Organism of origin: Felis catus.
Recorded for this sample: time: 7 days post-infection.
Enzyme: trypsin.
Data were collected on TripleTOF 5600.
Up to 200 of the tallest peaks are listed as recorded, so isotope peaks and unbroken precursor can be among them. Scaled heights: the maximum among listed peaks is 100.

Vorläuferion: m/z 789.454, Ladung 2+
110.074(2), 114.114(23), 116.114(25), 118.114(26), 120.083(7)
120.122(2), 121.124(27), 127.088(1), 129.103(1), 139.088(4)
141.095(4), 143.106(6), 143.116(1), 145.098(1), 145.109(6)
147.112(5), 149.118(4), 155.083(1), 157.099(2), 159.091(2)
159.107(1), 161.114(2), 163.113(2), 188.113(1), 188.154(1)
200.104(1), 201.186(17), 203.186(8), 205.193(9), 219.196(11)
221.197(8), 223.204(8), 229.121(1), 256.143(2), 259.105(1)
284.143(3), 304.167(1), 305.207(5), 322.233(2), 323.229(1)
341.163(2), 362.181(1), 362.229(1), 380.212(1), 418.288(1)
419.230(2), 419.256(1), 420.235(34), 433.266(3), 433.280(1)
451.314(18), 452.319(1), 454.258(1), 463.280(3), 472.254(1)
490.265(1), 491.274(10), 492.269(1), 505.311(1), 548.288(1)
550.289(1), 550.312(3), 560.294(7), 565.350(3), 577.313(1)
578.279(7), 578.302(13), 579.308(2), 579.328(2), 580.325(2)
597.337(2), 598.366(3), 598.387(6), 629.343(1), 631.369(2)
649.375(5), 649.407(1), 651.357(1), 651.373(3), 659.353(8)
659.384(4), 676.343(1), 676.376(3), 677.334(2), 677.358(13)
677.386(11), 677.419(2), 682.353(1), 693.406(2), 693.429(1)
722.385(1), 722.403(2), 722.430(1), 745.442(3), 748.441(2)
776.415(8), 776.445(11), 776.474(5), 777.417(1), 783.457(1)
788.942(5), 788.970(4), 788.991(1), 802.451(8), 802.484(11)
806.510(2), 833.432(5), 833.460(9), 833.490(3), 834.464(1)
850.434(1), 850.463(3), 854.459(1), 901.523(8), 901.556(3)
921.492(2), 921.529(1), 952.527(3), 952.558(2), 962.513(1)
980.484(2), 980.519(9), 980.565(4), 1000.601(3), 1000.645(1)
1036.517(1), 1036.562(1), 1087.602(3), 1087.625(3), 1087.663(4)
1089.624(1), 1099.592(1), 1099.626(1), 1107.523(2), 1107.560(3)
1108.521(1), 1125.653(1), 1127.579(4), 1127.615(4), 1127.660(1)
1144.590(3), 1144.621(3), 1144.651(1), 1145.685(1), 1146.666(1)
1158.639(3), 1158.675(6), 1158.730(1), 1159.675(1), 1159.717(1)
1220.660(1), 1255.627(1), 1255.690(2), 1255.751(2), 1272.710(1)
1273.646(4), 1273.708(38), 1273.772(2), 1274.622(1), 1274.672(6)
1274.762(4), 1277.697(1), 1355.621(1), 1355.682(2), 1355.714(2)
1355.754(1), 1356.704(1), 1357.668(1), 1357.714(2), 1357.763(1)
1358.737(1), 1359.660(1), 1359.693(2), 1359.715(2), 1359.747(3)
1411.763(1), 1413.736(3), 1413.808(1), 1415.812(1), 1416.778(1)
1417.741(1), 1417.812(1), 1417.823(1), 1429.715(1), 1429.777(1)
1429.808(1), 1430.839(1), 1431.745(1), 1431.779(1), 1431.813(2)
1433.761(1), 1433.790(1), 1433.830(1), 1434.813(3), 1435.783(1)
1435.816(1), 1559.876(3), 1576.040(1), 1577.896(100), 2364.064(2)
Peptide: [iTRAQ8plex]-DASVVGFFK[iTRAQ8plex] 0.99
Chemical formula: C60[13C]14H116N16[15N]2O19
Intensity explained: 44%
Backbone bonds with an ion: 8 of 8
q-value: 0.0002
Protein: Protein disulfide-isomerase (PDIA3, A0ABI8ACP4)
Organism: Felis catus
Measured neutral mass: 1576.893 Da
Order not shown by the fragments: none
Assignments: precursor 1577.896 | b1 420.235 | tag reporter 118.114 | tag reporter 116.114 | tag reporter 114.114 | y1 451.314 | b3 578.302 | y4 802.484 | b4 677.386 | b5 776.445 | b2 491.274 | b7 980.519 | b6 833.460 | b4-H2O 659.353 | b3-H2O 560.294 | y8 1158.675 | y2 598.387 | a4 649.375 | b8 1127.615 | y7 1087.663 | y5 901.556 | a2 463.280 | a3 550.312 | y3 745.442 | y6 1000.601 | b3 isotope 579.308 | tag reporter 120.122 | y8 isotope 1159.675 | b6 isotope 834.464 | y1 isotope 452.319 | b7-H2O 962.513